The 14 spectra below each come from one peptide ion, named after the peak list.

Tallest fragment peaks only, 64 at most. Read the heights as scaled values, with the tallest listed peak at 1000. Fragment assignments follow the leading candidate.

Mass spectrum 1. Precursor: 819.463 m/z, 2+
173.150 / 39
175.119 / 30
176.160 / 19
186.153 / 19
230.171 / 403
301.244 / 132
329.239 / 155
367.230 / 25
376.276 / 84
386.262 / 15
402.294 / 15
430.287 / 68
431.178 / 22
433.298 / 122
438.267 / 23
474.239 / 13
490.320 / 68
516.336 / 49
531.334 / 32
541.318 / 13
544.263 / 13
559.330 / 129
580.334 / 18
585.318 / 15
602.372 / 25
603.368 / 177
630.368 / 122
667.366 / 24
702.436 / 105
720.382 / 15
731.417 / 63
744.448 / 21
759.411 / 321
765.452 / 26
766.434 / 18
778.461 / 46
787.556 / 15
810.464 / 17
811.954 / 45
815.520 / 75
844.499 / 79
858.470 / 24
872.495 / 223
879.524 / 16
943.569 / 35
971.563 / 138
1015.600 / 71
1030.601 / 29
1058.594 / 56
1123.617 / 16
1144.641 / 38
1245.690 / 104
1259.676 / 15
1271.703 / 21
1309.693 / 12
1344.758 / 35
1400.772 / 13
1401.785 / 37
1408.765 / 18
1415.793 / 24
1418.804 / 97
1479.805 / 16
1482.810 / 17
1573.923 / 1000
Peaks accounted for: intact tag at 230.17; b(5) at 759.41; b(6) at 872.50; y(4)-CH4SO at 603.37; b(1) at 329.24; b(7) at 971.56; a(1) at 301.24; b(3) at 559.33; b(4) at 630.37; y(2) at 433.30; y(5)-CH4SO at 702.44; y(10)-CH4SO at 1245.69; y(1) at 376.28; a(6) at 844.50; y(6)-CH4SO at 815.52; y(8)-CH4SO at 1015.60; b(2) at 430.29; a(5) at 731.42; b(8) at 1058.59; y(3)-CH4SO at 516.34; y(9)-CH4SO at 1144.64; a(7) at 943.57; a(3) at 531.33; a(8) at 1030.60; a(4) at 602.37; y(4) at 667.37; internal-TEAE at 431.18; y(3) at 580.33; y(5) at 766.43; parent-H2O^2 at 810.46; y(6) at 879.52; a(2) at 402.29; b(3)-H2O at 541.32; y(10) at 1309.69
Peptide call: [TMT6plex]-VTEAEIVSM[Oxidation]GK[TMT6plex], 99%
Share of listed intensity explained: 63%
Protein: Filamin B (FLNB, A0A8C0PEU4)
Taxon: Canis lupus
Order not fixed by the main ion series: none

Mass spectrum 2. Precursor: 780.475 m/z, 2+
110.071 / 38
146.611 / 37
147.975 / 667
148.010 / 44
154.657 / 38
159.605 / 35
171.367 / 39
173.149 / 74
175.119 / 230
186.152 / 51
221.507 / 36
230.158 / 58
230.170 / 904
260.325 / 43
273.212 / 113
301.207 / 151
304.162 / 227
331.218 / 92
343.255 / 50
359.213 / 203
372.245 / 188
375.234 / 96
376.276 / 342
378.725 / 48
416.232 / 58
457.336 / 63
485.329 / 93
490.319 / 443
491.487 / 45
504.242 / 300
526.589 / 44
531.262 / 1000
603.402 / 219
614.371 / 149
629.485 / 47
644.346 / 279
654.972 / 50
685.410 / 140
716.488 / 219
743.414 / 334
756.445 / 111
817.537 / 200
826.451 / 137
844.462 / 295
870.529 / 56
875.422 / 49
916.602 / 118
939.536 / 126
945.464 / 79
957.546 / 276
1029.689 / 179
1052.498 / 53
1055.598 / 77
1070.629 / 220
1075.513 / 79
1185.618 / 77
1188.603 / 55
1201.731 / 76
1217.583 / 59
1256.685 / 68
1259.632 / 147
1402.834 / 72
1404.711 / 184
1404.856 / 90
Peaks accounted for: b(3) at 531.26; intact tag at 230.17; y(2) at 490.32; y(1) at 376.28; b(5) at 743.41; b(6) at 844.46; b(4) at 644.35; b(7) at 957.55; b(8) at 1070.63; y(3) at 603.40; y(4) at 716.49; b(1) at 359.21; y(5) at 817.54; y(7) at 1029.69; b(6)-H2O at 826.45; b(7)-H2O at 939.54; y(6) at 916.60; a(1) at 331.22; y(9) at 1201.73; b(2) at 416.23
Peptide call: [TMT6plex]-EGDIVTLINK[TMT6plex], 99%
Share of listed intensity explained: 56%
Order not fixed by the main ion series: none

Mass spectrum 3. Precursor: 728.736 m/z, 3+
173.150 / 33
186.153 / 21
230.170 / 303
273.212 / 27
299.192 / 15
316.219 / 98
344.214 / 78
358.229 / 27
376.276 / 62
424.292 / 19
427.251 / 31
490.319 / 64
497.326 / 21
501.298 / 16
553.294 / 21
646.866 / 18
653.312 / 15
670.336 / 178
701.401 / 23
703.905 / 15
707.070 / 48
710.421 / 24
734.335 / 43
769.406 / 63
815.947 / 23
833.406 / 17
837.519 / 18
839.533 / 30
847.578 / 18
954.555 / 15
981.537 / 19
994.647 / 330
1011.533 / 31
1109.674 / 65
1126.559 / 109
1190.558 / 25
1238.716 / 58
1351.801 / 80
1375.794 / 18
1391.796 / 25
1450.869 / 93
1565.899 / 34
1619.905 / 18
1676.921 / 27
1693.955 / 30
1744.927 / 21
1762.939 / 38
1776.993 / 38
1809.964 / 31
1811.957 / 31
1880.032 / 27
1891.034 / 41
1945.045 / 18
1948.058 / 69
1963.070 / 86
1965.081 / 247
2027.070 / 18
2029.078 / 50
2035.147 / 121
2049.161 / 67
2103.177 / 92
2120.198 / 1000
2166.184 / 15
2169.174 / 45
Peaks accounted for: y(4) at 994.65; intact tag at 230.17; b(4)-CH4SO at 670.34; b(8)-CH4SO at 1126.56; a(1) at 316.22; y(8) at 1450.87; y(7) at 1351.80; b(1) at 344.21; y(5) at 1109.67; y(2) at 490.32; b(5)-CH4SO at 769.41; y(1) at 376.28; y(6) at 1238.72; b(4) at 734.34; y(11)-CH4SO at 1776.99; y(9) at 1565.90; b(2)-CH4SO at 427.25; b(7)-CH4SO at 1011.53; y(10) at 1693.96; y(10)-NH3 at 1676.92; b(8) at 1190.56; b(11)-CH4SO at 1744.93; y(3)^2 at 424.29; y(3) at 847.58; b(5) at 833.41
Peptide call: [TMT6plex]-NM[Oxidation]QDVLEDFK[TMT6plex]NK[TMT6plex], 99%
Share of listed intensity explained: 43%
Protein: Keratin, type II cytoskeletal 7 (KRT86, A0A8I3PV96)
Taxon: Canis lupus
Order not fixed by the main ion series: none

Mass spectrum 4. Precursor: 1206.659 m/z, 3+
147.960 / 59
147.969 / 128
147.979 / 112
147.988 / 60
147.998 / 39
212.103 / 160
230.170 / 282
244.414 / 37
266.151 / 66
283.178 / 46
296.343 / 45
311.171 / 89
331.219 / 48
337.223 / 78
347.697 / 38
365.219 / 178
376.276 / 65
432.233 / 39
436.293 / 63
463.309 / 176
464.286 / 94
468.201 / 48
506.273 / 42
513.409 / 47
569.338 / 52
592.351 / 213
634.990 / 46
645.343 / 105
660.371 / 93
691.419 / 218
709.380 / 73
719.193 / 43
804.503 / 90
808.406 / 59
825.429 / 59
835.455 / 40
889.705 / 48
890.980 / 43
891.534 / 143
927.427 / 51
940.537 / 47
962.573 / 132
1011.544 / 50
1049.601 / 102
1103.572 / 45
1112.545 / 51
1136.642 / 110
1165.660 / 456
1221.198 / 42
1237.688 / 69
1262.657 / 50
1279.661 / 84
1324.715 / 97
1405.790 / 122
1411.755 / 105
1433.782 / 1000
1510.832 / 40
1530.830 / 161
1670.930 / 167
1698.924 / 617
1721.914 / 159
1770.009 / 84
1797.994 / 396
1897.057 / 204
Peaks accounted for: b(9) at 1433.78; b(12) at 1698.92; b(6) at 1165.66; b(13) at 1797.99; intact tag at 230.17; y(4) at 691.42; y(3) at 592.35; b(14) at 1897.06; internal-PPAV at 365.22; y(2) at 463.31; a(12) at 1670.93; b(10) at 1530.83; internal-NP at 212.10; y(15) at 1721.91; y(6) at 891.53; y(7) at 962.57; y(24)^2 at 1405.79; y(9) at 1136.64; b(4) at 645.34; y(12) at 1411.76; y(8) at 1049.60; y(11) at 1324.72; internal-PPAVV at 464.29; b(8)^2 at 660.37; y(5) at 804.50; internal-VPN at 311.17; a(13) at 1770.01; y(10) at 1237.69; internal-PPA at 266.15; y(1) at 376.28; b(5) at 808.41; b(1) at 331.22; b(13)-NH3^2 at 890.98; y(13) at 1510.83
Peptide call: [TMT6plex]-TGQEYK[TMT6plex]PGNPPAVVPNVSSTSSASIVESK[TMT6plex], 99%
Share of listed intensity explained: 79%
Protein: Bifunctional glutamate/proline--tRNA ligase (EPRS1, A0A8P0SFT2)
Taxon: Canis lupus
Order not fixed by the main ion series: G2-E4, P7-G8, P11-A12, P15-N16

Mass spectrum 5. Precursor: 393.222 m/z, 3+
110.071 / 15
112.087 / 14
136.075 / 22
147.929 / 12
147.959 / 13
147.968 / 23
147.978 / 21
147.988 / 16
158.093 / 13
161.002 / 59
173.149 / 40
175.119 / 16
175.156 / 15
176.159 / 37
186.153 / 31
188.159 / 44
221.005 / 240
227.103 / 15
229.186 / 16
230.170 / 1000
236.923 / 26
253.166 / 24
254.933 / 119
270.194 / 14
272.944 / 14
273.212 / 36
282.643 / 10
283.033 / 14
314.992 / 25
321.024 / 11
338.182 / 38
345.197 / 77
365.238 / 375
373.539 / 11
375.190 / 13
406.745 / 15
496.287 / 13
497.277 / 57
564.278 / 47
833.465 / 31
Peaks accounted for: intact tag at 230.17; b(1) at 345.20; y(4) at 564.28; y(2) at 338.18; y(6) at 833.47; Imm-Y at 136.08; y(1) at 175.12; Imm-R-NH3 at 112.09; y(1)-NH3 at 158.09; y(4)^2 at 282.64
Peptide call: [TMT6plex]-DIRPEYR, 90%
Share of listed intensity explained: 48%
Protein: Nuclear factor 1 (NFIA, A0A8C0LYC8)
Taxon: Canis lupus
Order not fixed by the main ion series: I2-R3, P4-E5

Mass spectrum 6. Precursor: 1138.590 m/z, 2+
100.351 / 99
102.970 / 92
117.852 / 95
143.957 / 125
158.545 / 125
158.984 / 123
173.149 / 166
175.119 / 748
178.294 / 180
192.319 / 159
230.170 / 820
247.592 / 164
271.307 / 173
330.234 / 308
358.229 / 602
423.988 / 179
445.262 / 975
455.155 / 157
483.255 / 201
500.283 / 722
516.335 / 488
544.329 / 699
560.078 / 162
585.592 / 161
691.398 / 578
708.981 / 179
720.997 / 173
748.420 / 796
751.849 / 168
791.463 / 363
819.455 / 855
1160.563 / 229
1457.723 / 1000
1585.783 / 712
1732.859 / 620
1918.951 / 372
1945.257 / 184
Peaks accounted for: y(15) at 1457.72; b(2) at 445.26; b(6) at 819.46; intact tag at 230.17; b(5) at 748.42; y(1) at 175.12; y(4) at 500.28; y(17) at 1585.78; b(3) at 544.33; y(18) at 1732.86; b(1) at 358.23; b(4) at 691.40; a(3) at 516.34; y(20) at 1918.95; a(6) at 791.46; a(1) at 330.23; y(12) at 1160.56; y(4)-NH3 at 483.26
Peptide call: [TMT6plex]-QSVFGAPSLSGGTGATEPLDR, 90%
Share of listed intensity explained: 79%
Order not fixed by the main ion series: P7-L9, S10-E17, P18-D20

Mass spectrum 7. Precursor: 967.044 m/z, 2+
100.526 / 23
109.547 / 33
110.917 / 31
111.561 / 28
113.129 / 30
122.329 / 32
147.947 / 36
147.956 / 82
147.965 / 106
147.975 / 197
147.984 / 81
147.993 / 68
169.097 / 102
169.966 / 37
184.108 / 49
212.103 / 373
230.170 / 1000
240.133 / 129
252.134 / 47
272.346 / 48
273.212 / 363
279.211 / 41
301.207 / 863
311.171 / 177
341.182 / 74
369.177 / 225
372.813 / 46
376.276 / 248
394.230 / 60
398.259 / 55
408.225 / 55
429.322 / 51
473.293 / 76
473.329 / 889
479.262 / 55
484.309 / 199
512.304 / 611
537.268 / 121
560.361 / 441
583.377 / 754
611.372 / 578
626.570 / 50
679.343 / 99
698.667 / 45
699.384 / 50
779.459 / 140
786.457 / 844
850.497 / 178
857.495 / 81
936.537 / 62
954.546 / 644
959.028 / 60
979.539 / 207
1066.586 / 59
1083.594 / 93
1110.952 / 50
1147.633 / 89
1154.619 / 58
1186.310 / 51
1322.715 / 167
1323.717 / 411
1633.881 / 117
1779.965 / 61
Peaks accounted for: intact tag at 230.17; y(2) at 473.33; b(1) at 301.21; y(5) at 786.46; a(4) at 583.38; y(7) at 954.55; b(3) at 512.30; b(4) at 611.37; y(3) at 560.36; internal-PN at 212.10; a(1) at 273.21; y(1) at 376.28; internal-PAAE at 369.18; b(8) at 979.54; a(3) at 484.31; b(7) at 850.50; internal-PNV at 311.17; y(11) at 1322.72; b(6) at 779.46; internal-PAA at 240.13; internal-PAAEPA at 537.27; internal-PA at 169.10; y(8) at 1083.59; b(10) at 1147.63; y(6) at 857.50; y(7)-H2O at 936.54; y(9) at 1154.62; b(2) at 398.26; internal-PNVP at 408.23; internal-PNVPA at 479.26; internal-PN-CO at 184.11
Peptide call: [TMT6plex]-APNVPAAEPAPESPK[TMT6plex], 99%
Share of listed intensity explained: 81%
Order not fixed by the main ion series: P5-A6, P11-E12

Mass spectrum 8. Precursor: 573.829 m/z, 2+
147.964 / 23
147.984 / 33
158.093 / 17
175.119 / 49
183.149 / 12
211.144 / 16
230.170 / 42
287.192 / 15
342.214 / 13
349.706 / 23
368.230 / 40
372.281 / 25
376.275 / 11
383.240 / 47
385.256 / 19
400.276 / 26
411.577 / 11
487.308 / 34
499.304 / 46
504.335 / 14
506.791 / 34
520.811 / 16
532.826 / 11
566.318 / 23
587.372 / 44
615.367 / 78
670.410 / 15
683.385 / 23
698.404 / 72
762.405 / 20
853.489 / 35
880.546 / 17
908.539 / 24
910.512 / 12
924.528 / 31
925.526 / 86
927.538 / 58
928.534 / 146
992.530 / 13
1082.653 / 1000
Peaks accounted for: b(4) at 615.37; b(5)-CH4SO at 698.40; y(1) at 175.12; a(4) at 587.37; intact tag at 230.17; y(3)-NH3 at 368.23; b(3) at 487.31; b(2) at 400.28; a(2) at 372.28; b(7)-CH4SO at 908.54; y(6)-CH4SO at 683.39; b(5) at 762.41; y(3) at 385.26; y(1)-NH3 at 158.09; b(1) at 287.19
Peptide call: [TMT6plex]-GISQM[Oxidation]PLR, 90%
Share of listed intensity explained: 23%
Order not fixed by the main ion series: P6-L7

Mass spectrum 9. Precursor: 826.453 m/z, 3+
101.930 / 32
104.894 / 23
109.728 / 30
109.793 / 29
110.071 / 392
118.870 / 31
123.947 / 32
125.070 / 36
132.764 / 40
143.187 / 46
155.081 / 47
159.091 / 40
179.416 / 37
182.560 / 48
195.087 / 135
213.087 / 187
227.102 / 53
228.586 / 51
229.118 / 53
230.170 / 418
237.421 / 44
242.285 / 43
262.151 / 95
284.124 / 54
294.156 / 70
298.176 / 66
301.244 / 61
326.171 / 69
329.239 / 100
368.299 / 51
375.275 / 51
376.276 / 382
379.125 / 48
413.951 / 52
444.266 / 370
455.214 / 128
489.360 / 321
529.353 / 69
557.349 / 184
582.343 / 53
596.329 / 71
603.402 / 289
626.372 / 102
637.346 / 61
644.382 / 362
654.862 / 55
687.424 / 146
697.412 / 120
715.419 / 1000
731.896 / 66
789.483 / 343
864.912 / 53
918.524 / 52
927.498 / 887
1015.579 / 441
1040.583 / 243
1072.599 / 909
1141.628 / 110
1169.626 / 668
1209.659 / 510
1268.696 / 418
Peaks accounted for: b(5) at 715.42; y(7) at 1072.60; b(7) at 927.50; b(9) at 1169.63; y(8) at 1209.66; y(6) at 1015.58; intact tag at 230.17; b(10) at 1268.70; Imm-H at 110.07; y(1) at 376.28; b(2) at 444.27; b(4) at 644.38; y(4) at 789.48; y(2) at 489.36; y(3) at 603.40; b(8) at 1040.58; internal-PD at 213.09; b(3) at 557.35; a(5) at 687.42; internal-HG at 195.09; internal-PDIE at 455.21; b(5)-H2O at 697.41; a(9) at 1141.63; b(4)-H2O at 626.37; b(1) at 329.24; y(8)-H2O^2 at 596.33; internal-VHG at 294.16; internal-PDI at 326.17; a(3) at 529.35; b(12)^2 at 731.90; a(1) at 301.24; y(9)^2 at 654.86; internal-APD at 284.12; internal-DI at 229.12; internal-PE at 227.10; y(5) at 918.52; internal-GP at 155.08; Imm-W at 159.09
Peptide call: [TMT6plex]-VDISAPDIEVHGPEWNLK[TMT6plex], 99%
Share of listed intensity explained: 90%
Protein: AHNAK nucleoprotein (AHNAK, A0A8C0MJ24)
Taxon: Canis lupus
Order not fixed by the main ion series: P6-D7

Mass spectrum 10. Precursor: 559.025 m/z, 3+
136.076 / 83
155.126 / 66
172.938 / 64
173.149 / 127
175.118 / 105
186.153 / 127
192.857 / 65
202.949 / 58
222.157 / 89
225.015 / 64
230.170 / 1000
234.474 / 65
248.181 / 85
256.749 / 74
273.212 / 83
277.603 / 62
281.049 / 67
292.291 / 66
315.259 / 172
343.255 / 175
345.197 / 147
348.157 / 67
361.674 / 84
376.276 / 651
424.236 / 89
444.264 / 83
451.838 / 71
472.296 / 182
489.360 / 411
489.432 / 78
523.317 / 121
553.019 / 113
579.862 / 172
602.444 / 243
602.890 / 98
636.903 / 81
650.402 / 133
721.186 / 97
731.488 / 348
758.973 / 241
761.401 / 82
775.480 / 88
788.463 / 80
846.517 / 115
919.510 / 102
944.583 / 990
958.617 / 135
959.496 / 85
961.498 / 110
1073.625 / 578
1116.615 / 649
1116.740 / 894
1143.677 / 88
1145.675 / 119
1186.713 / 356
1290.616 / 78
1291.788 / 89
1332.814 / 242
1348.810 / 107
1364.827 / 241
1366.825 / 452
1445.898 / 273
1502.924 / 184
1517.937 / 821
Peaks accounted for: intact tag at 230.17; b(4) at 944.58; y(1) at 376.28; b(5) at 1073.63; y(2) at 489.36; b(6) at 1186.71; y(4) at 731.49; y(3) at 602.44; y(7) at 1332.81; b(2) at 472.30; b(1) at 343.26; a(1) at 315.26; b(7)^2 at 650.40; y(5) at 846.52; parent-H2O^3 at 553.02
Peptide call: [TMT6plex]-LEK[TMT6plex]DEIIK[TMT6plex], 99%
Share of listed intensity explained: 43%
Protein: Cytoskeleton-associated protein 5 (CKAP5, A0A8C0SED4)
Taxon: Canis lupus
Order not fixed by the main ion series: none

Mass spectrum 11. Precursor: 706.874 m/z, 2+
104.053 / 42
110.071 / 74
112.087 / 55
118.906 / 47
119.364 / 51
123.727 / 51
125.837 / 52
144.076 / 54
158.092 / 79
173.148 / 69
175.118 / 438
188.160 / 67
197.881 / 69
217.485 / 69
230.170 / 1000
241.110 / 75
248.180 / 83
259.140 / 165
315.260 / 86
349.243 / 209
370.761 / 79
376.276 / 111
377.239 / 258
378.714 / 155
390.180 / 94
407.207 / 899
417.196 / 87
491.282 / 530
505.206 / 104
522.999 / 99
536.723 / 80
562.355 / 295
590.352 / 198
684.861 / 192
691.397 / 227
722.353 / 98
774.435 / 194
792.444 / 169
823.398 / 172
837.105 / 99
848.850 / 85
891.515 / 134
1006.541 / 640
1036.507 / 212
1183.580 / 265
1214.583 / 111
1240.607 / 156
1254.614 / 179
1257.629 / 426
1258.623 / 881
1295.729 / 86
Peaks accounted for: intact tag at 230.17; y(3) at 407.21; b(7) at 1006.54; b(2) at 491.28; y(1) at 175.12; a(3) at 562.36; b(1) at 377.24; b(4) at 691.40; y(9) at 1036.51; a(1) at 349.24; b(3) at 590.35; b(5)-H2O at 774.44; y(7) at 823.40; b(5) at 792.44; y(2)-NH3 at 259.14; b(6) at 891.52; y(4)-NH3 at 505.21; y(6) at 722.35; y(3)-NH3 at 390.18; internal-TTVD at 417.20; y(1)-NH3 at 158.09; Imm-R-NH3 at 112.09; Imm-M at 104.05
Peptide call: [TMT6plex]-FNVTTVDMTR, 99%
Share of listed intensity explained: 62%
Protein: Chloride intracellular channel protein (CLIC2, A0A8C0TF26)
Taxon: Canis lupus
Order not fixed by the main ion series: M8-T9

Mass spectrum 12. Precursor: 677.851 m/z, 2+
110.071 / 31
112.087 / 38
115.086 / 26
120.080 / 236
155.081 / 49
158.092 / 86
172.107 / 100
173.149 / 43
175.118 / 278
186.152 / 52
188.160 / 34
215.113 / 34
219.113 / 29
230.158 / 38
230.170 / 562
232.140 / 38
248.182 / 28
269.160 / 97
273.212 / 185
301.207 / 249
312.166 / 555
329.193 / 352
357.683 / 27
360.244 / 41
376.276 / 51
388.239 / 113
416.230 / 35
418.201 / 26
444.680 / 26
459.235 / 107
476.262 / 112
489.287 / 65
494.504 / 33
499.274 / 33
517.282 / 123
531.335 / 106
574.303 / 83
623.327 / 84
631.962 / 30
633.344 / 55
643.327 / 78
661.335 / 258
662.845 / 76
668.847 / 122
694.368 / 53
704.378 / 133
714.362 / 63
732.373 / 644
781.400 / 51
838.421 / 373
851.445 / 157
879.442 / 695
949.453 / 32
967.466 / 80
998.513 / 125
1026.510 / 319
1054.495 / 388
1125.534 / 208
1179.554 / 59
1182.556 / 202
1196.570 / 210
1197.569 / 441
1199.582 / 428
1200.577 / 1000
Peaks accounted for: b(7) at 879.44; b(6) at 732.37; intact tag at 230.17; y(5)^2 at 312.17; y(10) at 1054.50; y(8) at 838.42; y(3) at 329.19; b(8) at 1026.51; y(1) at 175.12; b(5) at 661.34; b(1) at 301.21; Imm-F at 120.08; a(1) at 273.21; a(7) at 851.45; a(6) at 704.38; a(8) at 998.51; b(3) at 517.28; parent-H2O^2 at 668.85; b(2) at 388.24; y(4) at 476.26; y(4)-NH3 at 459.24; y(1)-NH3 at 158.09; y(5) at 623.33; b(4) at 574.30; y(9) at 967.47; b(5)-H2O at 643.33; a(3) at 489.29; b(6)-H2O at 714.36; a(5) at 633.34; y(6) at 694.37; y(7) at 781.40; internal-PG at 155.08; a(2) at 360.24; y(2) at 232.14; Imm-R-NH3 at 112.09; y(2)-NH3 at 215.11; b(3)-H2O at 499.27; y(9)-H2O at 949.45; internal-AF at 219.11
Peptide call: [TMT6plex]-ASEGSAFFPGR, 99%
Share of listed intensity explained: 67%
Order not fixed by the main ion series: none

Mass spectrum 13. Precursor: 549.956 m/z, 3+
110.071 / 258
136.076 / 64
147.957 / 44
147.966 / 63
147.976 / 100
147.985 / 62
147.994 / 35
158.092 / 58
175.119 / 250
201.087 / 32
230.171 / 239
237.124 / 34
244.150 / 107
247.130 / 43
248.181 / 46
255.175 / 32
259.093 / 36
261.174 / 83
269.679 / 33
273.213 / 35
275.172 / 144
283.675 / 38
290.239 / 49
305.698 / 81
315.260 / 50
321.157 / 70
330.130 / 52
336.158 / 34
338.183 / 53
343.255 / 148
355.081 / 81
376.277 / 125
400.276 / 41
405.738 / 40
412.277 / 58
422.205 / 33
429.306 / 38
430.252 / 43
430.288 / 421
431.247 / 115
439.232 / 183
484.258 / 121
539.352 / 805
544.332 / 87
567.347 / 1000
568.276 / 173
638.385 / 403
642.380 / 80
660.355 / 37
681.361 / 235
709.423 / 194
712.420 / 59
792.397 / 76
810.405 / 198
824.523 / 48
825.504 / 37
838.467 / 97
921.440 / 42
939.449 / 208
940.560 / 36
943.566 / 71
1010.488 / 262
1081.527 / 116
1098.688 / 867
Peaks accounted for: b(3) at 567.35; a(3) at 539.35; b(2) at 430.29; b(4) at 638.39; y(8) at 1010.49; Imm-H at 110.07; y(1) at 175.12; intact tag at 230.17; y(5) at 681.36; y(7) at 939.45; y(6) at 810.41; b(5) at 709.42; y(3) at 439.23; y(4) at 568.28; b(1) at 343.26; b(3)-H2O^2 at 275.17; b(7)^2 at 484.26; y(9) at 1081.53; b(6) at 838.47; y(6)-H2O at 792.40; y(2)-NH3 at 321.16; Imm-Y at 136.08; b(2)-H2O at 412.28; y(1)-NH3 at 158.09; y(2) at 338.18; internal-AEE at 330.13; a(1) at 315.26; y(7)-H2O at 921.44; internal-EE at 259.09; y(3)-NH3 at 422.21; internal-AE at 201.09
Peptide call: [TMT6plex]-ISHAAEELETYR, 99%
Share of listed intensity explained: 69%
Protein: Melanoma inhibitory activity protein 2 (MIA2, A0A8C0PUB4)
Taxon: Canis lupus
Order not fixed by the main ion series: none

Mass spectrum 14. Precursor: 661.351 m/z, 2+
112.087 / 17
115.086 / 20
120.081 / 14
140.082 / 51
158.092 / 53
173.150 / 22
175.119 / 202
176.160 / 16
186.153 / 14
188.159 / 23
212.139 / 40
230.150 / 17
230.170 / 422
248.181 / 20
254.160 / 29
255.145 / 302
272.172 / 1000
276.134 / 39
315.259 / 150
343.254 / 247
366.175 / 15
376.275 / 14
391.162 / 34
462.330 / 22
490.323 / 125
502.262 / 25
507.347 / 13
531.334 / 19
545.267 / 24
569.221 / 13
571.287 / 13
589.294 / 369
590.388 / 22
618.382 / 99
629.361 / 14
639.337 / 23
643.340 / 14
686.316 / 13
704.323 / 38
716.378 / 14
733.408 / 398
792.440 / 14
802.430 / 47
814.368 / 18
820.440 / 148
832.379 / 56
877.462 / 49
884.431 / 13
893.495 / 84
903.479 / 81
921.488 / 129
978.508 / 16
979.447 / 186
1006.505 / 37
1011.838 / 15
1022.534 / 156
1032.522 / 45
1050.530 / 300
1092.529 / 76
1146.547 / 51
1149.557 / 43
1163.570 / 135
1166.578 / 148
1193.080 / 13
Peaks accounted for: y(2) at 272.17; intact tag at 230.17; b(4) at 733.41; y(5) at 589.29; y(2)-NH3 at 255.15; b(7) at 1050.53; b(1) at 343.25; y(1) at 175.12; y(8) at 979.45; a(7) at 1022.53; a(1) at 315.26; b(5) at 820.44; b(6) at 921.49; b(2) at 490.32; b(3) at 618.38; a(6) at 893.50; b(6)-H2O at 903.48; y(7) at 832.38; y(1)-NH3 at 158.09; b(5)-H2O at 802.43; b(7)-H2O at 1032.52; internal-FQ at 276.13; y(6) at 704.32; internal-FQD at 391.16; y(2)-H2O at 254.16; y(4) at 502.26; a(3) at 590.39; a(2) at 462.33; y(7)-H2O at 814.37; Imm-R-NH3 at 112.09; a(5) at 792.44; Imm-F at 120.08; b(4)-NH3 at 716.38; y(5)-H2O at 571.29; y(6)-H2O at 686.32
Peptide call: [TMT6plex]-LFQDSTEPR, 99%
Share of listed intensity explained: 84%
Order not fixed by the main ion series: none

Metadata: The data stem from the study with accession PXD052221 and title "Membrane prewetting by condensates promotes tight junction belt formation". In terms of species, the sample is from Canis lupus familiaris. Proteins were cut into peptides with trypsin. What were the spectra measured on? Orbitrap Fusion Lumos.